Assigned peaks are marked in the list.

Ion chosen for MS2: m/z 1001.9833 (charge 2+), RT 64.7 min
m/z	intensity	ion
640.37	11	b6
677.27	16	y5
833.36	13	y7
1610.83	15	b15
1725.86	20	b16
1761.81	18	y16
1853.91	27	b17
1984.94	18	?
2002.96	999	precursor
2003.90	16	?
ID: LQAIVDSAEKDGVHFDQM (90%)
Chemical formula: C86H135N23O30S
Calculated mass: 2001.9466 Da
Mass error: +2.7 ppm
Cleavages seen: 7 of 17
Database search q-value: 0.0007
Neutral mass: 2001.952 Da
Specificity: one end was not made by the enzyme
Residues the ladder does not order: L1-Q2, A3-D6, S7-D11, G12-V13, H14-F15

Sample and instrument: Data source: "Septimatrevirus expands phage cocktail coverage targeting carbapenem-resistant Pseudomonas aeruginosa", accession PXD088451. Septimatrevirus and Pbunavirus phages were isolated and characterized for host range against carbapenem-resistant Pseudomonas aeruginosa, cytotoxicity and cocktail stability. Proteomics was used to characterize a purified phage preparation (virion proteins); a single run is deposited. The digesting enzyme was trypsin. Acquisition instrument: timsTOF HT.